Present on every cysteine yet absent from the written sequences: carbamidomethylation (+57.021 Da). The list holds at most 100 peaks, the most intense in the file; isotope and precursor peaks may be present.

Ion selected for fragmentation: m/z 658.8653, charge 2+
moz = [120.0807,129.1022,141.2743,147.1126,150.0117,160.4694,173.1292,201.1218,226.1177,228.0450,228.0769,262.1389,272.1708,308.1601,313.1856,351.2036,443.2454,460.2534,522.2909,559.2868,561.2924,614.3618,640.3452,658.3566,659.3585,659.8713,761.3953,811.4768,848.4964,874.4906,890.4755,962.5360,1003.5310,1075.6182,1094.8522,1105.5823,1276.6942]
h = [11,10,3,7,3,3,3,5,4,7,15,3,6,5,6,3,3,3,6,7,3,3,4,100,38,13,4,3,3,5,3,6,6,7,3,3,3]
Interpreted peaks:
m/z 173.1292: a(2)
m/z 201.1218: b(2)
m/z 272.1708: y(2)
m/z 443.2454: b(4)
m/z 614.3618: y(5)
m/z 761.3953: y(6)
m/z 874.4906: y(7)
m/z 1003.5310: y(8)
Match: ISLEIM[+15.9949]TLQPR 0.99
Formula: C57H101N15O18S; Calculated mass: 1315.7170 Da; Precursor mass error: -0.7 ppm; Backbone bonds with an ion: 6 of 10; Protein's organism: Homo sapiens; Precursor neutral mass: 1315.716 Da; Order taken from the database: I1-S2, T7-Q9, P10-R11

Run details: The sample was prepared from Homo sapiens. Sample conditions: strain: MDA-MB-231; material: cells; health: breast adenocarcinoma; medium: DMEM with 10% fetal bovine serum; extract: perchloric acid extraction (5%). Peptides were generated by digestion with trypsin. Measured on Orbitrap Exploris 240 (HCD).